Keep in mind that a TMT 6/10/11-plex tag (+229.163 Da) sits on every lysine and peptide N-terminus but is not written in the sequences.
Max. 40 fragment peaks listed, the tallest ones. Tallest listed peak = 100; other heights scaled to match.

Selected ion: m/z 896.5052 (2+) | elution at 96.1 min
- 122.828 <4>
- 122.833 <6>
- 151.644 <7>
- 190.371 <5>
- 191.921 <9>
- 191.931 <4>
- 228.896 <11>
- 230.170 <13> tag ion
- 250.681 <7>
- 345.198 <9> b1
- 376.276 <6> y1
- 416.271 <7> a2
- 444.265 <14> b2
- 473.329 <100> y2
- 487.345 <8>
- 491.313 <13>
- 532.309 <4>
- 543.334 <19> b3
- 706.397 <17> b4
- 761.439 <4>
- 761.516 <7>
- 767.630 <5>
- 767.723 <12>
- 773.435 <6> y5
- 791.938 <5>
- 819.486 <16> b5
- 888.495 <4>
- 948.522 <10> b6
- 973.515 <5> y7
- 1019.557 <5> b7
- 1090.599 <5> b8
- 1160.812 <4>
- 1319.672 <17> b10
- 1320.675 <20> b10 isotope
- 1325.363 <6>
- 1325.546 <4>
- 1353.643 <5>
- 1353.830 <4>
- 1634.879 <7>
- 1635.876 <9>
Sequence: DVVYIEAANDPK
Confidence in the match: highly likely, 90%
Other possibilities: none
Calculated mass: 1790.9820 Da | Bond coverage: 10 of 11 | Source protein: Isoleucine--tRNA ligase (ileS, A0AAP8J2S6) | Organism: Lacticaseibacillus rhamnosus | Precursor neutral mass: 1790.996 Da | Order taken from the database: N9-D10

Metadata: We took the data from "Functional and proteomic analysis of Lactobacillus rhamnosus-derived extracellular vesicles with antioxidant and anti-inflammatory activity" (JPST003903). The sample was sourced from Lacticaseibacillus rhamnosus. Recorded for this sample: strain: BS-Pro-8 (KCTC 15876BP); material: bacterial vesicles (extracellular vesicles and cell-derived vesicles, pooled); method: TMT 6-plex, nano-LC C18, Orbitrap Exploris 480; tmt channels: extracellular vesicles and cell-derived vesicles. The proteins underwent trypsin digestion. Fragmentation used: HCD.